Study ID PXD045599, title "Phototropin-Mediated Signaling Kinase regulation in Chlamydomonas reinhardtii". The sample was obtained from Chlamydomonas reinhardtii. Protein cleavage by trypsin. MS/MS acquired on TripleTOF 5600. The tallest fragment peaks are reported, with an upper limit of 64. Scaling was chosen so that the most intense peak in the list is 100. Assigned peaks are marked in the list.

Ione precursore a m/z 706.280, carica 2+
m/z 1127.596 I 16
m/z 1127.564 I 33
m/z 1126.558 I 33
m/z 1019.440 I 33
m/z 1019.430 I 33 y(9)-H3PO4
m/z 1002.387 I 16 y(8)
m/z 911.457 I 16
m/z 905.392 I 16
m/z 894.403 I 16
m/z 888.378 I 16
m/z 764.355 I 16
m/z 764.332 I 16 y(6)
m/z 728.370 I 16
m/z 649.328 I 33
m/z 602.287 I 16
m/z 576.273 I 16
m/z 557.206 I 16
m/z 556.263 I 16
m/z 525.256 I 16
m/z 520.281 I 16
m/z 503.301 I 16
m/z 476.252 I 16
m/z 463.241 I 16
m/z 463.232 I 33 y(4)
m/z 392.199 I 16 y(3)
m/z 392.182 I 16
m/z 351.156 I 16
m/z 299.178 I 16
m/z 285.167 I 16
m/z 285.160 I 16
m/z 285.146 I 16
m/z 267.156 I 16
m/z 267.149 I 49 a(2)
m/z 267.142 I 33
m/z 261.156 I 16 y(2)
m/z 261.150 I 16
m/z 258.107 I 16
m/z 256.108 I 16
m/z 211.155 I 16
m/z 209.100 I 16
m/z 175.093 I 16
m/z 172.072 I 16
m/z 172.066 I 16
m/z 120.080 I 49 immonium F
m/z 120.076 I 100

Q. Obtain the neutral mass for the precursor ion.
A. It is 1410.545 Da, since (m/z − 1.00728) × 2 gives that value.

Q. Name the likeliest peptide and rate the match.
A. {"FFDS(ph)ADWAMNK": "99%"}

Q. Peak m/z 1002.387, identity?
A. The ion y(8) gives the peak at m/z 1002.387; it corresponds to the last 8 residues (SADWAMNK), charge 1+.

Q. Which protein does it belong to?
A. Negatively light-regulated protein (CHLRE_06g307200v5, A8IMV0), residues 43 to 53.